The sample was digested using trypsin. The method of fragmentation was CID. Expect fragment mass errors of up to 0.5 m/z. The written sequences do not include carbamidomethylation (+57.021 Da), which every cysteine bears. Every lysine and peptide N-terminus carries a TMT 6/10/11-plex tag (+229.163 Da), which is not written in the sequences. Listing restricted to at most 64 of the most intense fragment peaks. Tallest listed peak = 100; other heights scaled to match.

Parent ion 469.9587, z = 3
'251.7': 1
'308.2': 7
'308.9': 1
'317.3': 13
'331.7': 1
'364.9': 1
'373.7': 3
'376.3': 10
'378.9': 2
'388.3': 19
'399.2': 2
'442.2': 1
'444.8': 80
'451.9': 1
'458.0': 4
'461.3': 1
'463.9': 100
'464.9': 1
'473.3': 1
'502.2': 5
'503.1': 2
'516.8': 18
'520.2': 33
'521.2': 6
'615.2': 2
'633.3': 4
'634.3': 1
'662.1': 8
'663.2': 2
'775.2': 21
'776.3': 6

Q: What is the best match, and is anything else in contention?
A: GDFIIIGSK
Estimated probability: 0.99

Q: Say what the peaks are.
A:
376.3,y1
520.2,y3
633.3,y4
317.3,y4^2
373.7,y5^2
662.1,b4
775.2,b5
388.3,b5^2
444.8,b6^2
516.8,b8^2
502.2,y3-H2O
615.2,y4-H2O
308.2,y4-H2O^2
463.9,p-H2O^3
634.3,y4 M+1
663.2,b4 M+1
776.3,b5 M+1

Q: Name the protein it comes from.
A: Acylglycerol kinase, mitochondrial (Agk, Q9ESW4), residues 342 to 350.

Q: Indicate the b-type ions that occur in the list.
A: b4, b5, b6 and b8.

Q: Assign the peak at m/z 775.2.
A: The peak at m/z 775.2 is the ion b5, which here means the first 5 residues (GDFII), charge 1+.